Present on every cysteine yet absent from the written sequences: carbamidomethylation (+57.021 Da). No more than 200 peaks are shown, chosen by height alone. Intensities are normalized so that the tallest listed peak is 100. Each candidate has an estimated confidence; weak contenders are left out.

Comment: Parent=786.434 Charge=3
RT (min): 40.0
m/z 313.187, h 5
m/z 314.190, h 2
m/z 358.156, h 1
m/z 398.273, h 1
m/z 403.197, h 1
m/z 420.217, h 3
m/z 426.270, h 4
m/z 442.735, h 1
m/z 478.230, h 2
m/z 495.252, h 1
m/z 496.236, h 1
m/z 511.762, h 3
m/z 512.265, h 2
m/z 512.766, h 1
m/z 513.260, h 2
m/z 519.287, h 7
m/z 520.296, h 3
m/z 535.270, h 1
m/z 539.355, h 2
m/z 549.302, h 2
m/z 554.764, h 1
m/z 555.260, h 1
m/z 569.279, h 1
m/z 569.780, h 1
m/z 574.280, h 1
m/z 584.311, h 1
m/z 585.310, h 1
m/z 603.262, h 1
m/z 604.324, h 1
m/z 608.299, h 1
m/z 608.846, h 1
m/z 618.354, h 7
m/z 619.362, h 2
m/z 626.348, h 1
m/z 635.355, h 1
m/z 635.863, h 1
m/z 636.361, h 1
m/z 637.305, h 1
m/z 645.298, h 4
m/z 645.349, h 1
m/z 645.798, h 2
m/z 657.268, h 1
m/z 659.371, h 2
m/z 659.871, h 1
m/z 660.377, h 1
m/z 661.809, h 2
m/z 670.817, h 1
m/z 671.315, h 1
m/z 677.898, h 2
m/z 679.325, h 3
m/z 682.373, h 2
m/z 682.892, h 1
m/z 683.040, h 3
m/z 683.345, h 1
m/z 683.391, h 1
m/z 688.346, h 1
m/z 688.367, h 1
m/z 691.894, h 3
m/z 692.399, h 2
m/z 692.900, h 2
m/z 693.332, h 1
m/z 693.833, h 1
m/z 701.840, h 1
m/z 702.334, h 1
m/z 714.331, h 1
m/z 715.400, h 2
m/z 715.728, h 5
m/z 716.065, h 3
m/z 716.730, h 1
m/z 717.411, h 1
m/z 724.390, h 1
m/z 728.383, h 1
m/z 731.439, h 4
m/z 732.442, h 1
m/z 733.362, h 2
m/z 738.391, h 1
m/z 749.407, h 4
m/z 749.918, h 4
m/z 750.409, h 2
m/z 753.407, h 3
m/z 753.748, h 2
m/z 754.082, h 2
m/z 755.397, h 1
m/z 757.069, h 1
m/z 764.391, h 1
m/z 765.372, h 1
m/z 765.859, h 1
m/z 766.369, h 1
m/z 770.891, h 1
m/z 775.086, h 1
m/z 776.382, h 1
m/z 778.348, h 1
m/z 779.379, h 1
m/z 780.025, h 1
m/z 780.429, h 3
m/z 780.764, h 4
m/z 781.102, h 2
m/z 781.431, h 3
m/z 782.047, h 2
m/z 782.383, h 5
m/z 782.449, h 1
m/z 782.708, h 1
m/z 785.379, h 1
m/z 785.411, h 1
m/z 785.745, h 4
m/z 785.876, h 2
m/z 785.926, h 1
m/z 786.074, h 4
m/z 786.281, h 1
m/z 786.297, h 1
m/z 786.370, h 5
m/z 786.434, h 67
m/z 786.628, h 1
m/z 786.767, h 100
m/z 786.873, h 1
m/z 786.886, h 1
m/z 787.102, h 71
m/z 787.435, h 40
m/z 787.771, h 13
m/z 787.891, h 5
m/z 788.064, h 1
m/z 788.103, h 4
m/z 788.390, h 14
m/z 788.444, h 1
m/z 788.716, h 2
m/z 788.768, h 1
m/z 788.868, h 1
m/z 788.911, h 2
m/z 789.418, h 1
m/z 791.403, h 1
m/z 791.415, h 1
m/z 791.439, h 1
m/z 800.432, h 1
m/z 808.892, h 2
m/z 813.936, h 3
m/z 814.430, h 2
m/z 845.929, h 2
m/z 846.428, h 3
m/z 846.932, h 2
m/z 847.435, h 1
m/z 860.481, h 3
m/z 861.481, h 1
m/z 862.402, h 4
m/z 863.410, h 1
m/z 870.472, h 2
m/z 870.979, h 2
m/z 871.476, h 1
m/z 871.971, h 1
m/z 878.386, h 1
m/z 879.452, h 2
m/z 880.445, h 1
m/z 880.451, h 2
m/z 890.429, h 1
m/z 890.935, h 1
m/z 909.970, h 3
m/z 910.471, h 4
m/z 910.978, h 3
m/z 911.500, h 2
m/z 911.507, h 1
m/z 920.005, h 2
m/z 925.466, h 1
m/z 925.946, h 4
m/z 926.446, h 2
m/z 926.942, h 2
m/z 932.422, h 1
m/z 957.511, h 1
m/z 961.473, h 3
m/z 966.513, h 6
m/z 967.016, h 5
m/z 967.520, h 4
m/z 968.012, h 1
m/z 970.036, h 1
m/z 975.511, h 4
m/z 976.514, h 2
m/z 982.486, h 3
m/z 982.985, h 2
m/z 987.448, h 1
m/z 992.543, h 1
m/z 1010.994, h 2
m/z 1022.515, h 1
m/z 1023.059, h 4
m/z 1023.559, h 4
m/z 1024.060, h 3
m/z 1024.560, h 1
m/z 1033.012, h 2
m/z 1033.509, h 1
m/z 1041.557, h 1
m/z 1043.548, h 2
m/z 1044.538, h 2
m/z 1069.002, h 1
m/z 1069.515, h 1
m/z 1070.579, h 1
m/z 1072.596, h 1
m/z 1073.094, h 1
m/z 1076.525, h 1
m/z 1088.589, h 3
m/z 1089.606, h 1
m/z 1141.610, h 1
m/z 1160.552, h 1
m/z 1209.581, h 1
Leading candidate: VNVILKDEETKLDEIVVSASR [0.99]
Elemental formula: C102H177N27O36
Observed mass: 2356.280 Da
Residues the ladder does not order: D7-E8, S18-R21
Fragment assignments:
b(3)	313.19
b(3) isotope	314.19
a(4)	398.27
y(4)-NH3	403.20
y(4)	420.22
b(4)	426.27
y(5)	519.29
b(5)	539.36
y(11)++	608.85
y(6)	618.35
y(6) isotope	619.36
b(11)-H2O++	626.35
b(11)++	635.36
y(12)++	659.37
y(12)++ isotope	659.87
y(12)++ 2nd isotope	660.38
y(18)+++	682.37
b(12)-H2O++	682.89
b(12)-NH3++	683.39
b(12)++	691.89
b(12)++ isotope	692.40
b(12)++ 2nd isotope	692.90
y(19)+++	715.40
y(7)	731.44
y(7) isotope	732.44
b(13)++	749.41
y(20)+++	753.41
y(20)+++ isotope	753.75
y(20)+++ 2nd isotope	754.08
prec-H2O+++	780.43
prec-H2O+++ isotope	780.76
prec-H2O+++ 2nd isotope	781.10
prec-H2O+++ 3rd isotope	781.43
prec+++	786.43
prec+++ isotope	786.77
prec+++ 2nd isotope	787.10
prec+++ 3rd isotope	787.44
b(14)++	813.94
y(15)++	845.93
y(15)++ isotope	846.43
y(15)++ 2nd isotope	846.93
y(15)++ 3rd isotope	847.44
y(8)	860.48
y(8) isotope	861.48
b(15)++	870.47
b(15)++ isotope	870.98
b(15)++ 2nd isotope	871.48
b(15)++ 3rd isotope	871.97
y(16)++	909.97
y(16)++ isotope	910.47
y(16)++ 2nd isotope	910.98
b(16)-NH3++	911.50
b(8)	911.51
b(16)++	920.01
y(9)-H2O	957.51
y(17)++	966.51
y(17)++ isotope	967.02
y(17)++ 2nd isotope	967.52
y(9)	975.51
y(9) isotope	976.51
y(18)++	1023.06
y(18)++ isotope	1023.56
y(18)++ 2nd isotope	1024.06
y(18)++ 3rd isotope	1024.56
y(10)-H2O	1070.58
y(19)++	1072.60
y(19)++ isotope	1073.09
y(10)	1088.59
b(10)	1141.61

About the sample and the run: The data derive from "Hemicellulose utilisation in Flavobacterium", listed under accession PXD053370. Sample source (organism): Flavobacterium sp. F52. Recorded for this sample: strain: DSM2064 (UW101); material: whole cells; medium: minimal A medium with xyloglucan. enzyme=trypsin. For these measurements the instrument was Orbitrap Fusion.